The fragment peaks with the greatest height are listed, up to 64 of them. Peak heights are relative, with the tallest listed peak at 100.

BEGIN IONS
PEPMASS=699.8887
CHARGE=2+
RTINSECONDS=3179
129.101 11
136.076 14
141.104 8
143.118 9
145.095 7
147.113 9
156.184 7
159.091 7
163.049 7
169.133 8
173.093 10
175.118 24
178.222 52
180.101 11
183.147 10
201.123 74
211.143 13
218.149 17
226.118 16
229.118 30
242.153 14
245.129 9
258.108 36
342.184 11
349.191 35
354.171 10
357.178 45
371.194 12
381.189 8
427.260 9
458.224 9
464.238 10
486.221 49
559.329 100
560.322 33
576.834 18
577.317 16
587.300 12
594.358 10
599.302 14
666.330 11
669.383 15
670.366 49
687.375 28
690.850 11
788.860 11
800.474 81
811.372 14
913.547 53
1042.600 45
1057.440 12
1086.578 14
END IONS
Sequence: DLQEIIQPIMAK
Probability: 99%
PTMs: none; Elemental formula: C62H107N15O19S; Mass error: +2.9 ppm; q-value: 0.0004; From protein: Heat shock protein 70-5 (HSP70-5, V9VI70); Observed mass: 1397.763 Da
Marked peaks:
129.101: y1-18
147.113: y1
201.123: a2
211.143: int. PI
218.149: y2
226.118: int. QP
229.118: b2
258.108: int. QE
342.184: int. PIM
349.191: y3
357.178: b3
371.194: int. LQE
458.224: a4
486.221: b4
559.329: y5
576.834: y10-18^2+
577.317: y10-17^2+
599.302: b5
670.366: y6-17
687.375: y6
800.474: y7
913.547: y8
1042.600: y9

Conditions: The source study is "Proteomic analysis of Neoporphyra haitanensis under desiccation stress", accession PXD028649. The material is from Pyropia haitanensis. Conditions of this sample: material: thalli; treatment: desiccation to 5% relative water content. Peptides were produced with trypsin as the protease. Spectra from Orbitrap Fusion Lumos, fragmentation method HCD.